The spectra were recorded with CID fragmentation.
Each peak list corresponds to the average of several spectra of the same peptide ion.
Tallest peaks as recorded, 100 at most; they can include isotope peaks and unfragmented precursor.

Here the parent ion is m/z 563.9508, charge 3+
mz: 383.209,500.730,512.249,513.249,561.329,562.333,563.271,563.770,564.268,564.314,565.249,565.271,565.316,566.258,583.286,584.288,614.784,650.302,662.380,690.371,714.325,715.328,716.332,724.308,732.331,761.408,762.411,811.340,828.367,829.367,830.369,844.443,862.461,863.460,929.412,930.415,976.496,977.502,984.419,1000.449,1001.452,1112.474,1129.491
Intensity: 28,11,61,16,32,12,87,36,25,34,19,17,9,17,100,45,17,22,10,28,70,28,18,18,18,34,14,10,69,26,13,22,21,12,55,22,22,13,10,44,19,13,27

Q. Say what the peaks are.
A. 383.209 y3, 500.730 y9 2+, 512.249 y4, 513.249 y4 M+1, 561.329 b5, 562.333 b5 M+1, 583.286 y5, 584.288 y5 M+1, 614.784 y11 2+, 650.302 y12 2+, 662.380 a6, 690.371 b6, 714.325 y6, 715.328 y6 M+1, 716.332 y6 M+2, 761.408 b7, 762.411 b7 M+1, 811.340 y7-NH3, 828.367 y7, 829.367 y7 M+1, 830.369 y7 M+2, 844.443 b8-H2O, 862.461 b8, 863.460 b8 M+1, 929.412 y8, 930.415 y8 M+1, 976.496 b9, 977.502 b9 M+1, 1000.449 y9, 1001.452 y9 M+1, 1129.491 y10

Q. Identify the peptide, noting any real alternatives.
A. KVYAVEATNMAEHAR (confident, 99%)

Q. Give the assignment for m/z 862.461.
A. m/z 862.461 is due to b8, that is, the first 8 residues (KVYAVEAT), charge 1+.

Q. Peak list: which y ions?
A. y3, y4, y5, y6, y7, y8, y9, y10, y11 and y12.

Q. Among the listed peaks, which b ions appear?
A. b5, b6, b7, b8 and b9.